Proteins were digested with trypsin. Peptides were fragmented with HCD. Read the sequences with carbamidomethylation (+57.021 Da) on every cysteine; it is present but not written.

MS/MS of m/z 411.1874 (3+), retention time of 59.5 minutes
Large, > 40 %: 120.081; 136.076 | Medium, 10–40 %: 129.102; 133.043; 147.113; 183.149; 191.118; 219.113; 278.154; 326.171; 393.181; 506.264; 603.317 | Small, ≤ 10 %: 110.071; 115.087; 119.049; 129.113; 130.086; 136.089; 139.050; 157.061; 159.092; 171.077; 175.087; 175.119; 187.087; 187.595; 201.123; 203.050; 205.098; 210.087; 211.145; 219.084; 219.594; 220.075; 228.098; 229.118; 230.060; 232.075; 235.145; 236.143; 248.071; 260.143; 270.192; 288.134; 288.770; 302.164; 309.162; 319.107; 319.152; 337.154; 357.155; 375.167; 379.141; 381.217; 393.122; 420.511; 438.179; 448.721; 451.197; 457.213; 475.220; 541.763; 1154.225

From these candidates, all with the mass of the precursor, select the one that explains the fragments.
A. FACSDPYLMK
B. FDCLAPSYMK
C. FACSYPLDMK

C, namely FACSYPLDMK. Counting the matched b and y ions gives 4 for A, 2 for B and 8 for C.

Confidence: 99%
Annotated peaks: 120.081 imm(F); 129.102 y1-18; 130.086 y1-17; 133.043 imm(C(cam)); 136.076 imm(Y); 147.113 y1; 183.149 int PL-28; 191.118 a2; 201.123 int LD-28; 211.145 int PL; 219.113 b2; 220.075 int CS-28; 229.118 int LD; 230.060 int CS-18; 232.075 int AC; 248.071 int CS; 260.143 y2-18; 278.154 y2; 302.164 y5^2+; 319.107 int ACS; 326.171 int PLD; 375.167 y3-18; 379.141 b3; 393.181 y3; 457.213 int PLDM; 506.264 y4; 603.317 y5